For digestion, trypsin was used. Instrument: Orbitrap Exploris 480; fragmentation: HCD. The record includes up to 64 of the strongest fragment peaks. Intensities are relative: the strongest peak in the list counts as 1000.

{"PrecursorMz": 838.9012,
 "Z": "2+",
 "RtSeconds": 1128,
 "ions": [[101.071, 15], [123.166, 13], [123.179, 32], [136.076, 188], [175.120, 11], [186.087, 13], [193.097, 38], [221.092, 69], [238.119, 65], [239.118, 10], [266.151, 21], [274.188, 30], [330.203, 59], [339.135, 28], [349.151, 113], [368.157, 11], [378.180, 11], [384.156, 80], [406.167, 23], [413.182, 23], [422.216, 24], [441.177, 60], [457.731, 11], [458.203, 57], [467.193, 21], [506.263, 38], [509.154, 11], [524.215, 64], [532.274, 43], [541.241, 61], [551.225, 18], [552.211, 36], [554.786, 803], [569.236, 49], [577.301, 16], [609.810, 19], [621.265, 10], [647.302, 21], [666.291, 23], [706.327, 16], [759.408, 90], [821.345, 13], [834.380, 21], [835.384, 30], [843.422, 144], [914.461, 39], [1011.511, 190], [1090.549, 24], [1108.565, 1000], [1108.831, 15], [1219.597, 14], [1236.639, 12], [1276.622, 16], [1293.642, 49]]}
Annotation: 101.071 = imm. Q | 136.076 = imm. Y | 175.120 = y1 | 186.087 = internal-GQ | 193.097 = a2 | 221.092 = b2 | 266.151 = internal-PPA | 274.188 = y2 | 349.151 = internal-YGQ | 384.156 = b3 | 413.182 = a4 | 422.216 = y7²⁺ | 441.177 = b4 | 457.731 = y8²⁺ | 506.263 = y9²⁺ | 532.274 = y4 | 541.241 = a5 | 551.225 = b5-H2O | 552.211 = b5-NH3 | 554.786 = y10²⁺ | 569.236 = b5 | 577.301 = internal-PPAPVD | 609.810 = y11-H2O²⁺ | 647.302 = y5 | 666.291 = b6 | 834.380 = b8 | 843.422 = y7 | 914.461 = y8 | 1011.511 = y9 | 1090.549 = y10-H2O | 1108.565 = y10 | 1219.597 = y11-NH3 | 1276.622 = y12-NH3 | 1293.642 = y12
Best match: GYYGQPPAPVDEEVR (99%)
Chemical formula: C75H109N19O25
Monoisotopic mass: 1675.7842 Da
Precursor mass error: +2.2 ppm
Matched intensity: 85%